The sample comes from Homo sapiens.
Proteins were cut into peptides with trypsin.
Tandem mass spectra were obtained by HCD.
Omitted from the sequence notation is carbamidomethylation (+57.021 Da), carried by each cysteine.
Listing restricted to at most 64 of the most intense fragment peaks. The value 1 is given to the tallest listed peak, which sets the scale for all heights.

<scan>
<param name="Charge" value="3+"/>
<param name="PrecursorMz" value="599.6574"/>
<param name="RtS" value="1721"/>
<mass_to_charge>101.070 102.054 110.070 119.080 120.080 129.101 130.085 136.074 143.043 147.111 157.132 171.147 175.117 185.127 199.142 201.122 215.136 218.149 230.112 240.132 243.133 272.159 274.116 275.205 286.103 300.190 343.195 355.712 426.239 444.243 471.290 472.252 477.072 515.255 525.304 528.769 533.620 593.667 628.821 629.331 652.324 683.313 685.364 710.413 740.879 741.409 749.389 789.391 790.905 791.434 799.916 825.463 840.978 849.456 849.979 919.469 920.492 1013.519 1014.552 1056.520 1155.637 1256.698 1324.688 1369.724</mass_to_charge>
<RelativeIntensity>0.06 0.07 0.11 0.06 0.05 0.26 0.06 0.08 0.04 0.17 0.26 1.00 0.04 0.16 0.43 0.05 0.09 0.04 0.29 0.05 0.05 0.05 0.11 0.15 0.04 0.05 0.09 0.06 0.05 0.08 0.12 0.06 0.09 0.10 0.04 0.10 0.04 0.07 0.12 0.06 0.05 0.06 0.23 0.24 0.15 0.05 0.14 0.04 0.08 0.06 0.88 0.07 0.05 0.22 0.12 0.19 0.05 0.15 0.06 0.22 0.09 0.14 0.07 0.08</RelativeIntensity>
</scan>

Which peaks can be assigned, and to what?
147.111	y1
275.205	y2
919.469	y8
1056.520	y9
528.769	y9^2
628.821	y11^2
1369.724	y12
685.364	y12^2
749.389	y13^2
799.916	y14^2
849.456	y15^2
199.142	b2
300.190	b3
129.101	y1-18
130.085	y1-17
740.879	y13-17^2
790.905	y14-18^2
171.147	a2
201.122	VT internal
215.136	IT internal
230.112	TQ internal
243.133	LE internal
343.195	TQI internal
444.243	TQIT internal
101.070	immonium Q
102.054	immonium E
110.070	immonium H

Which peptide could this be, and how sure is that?
VVTQITVHSAEDLEKK
Chance of being right: 99%
Other candidates: none found

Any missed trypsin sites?
1, C-terminal to K15.

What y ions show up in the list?
y1, y2, y8, y9, y11, y12, y13, y14 and y15.